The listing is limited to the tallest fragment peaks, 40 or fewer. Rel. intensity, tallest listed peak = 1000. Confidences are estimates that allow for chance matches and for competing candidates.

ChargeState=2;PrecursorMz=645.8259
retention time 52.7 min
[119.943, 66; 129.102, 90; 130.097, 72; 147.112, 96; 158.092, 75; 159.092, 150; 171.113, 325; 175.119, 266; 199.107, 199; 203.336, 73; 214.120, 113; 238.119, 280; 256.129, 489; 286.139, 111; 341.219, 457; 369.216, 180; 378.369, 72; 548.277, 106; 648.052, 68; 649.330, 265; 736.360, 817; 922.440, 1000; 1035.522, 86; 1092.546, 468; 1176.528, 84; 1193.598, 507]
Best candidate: PTGLWSTASSQR
Probability correct: 0.99
Competing matches: -
Modifications: none
Bond coverage: 8 of 11
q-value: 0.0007
Source protein: LIM domain-containing protein 1 (LIMD1, Q9UGP4)
Residues: 259-270
Organism: Homo sapiens
Order not shown by the fragments: A8-Q11
Peak identities: 158.092 is y1-NH3, 159.092 is Imm-W, 171.113 is a2, 175.119 is y1, 199.107 is b2, 238.119 is b3-H2O, 256.129 is b3, 341.219 is a4, 369.216 is b4, 548.277 is y5, 649.330 is y6, 736.360 is y7, 922.440 is y8, 1035.522 is y9, 1092.546 is y10, 1193.598 is y11

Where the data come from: Sample source (organism): Homo sapiens. Enzyme used for proteolysis: trypsin. Acquisition details: instrument Orbitrap Fusion Lumos, fragmentation HCD.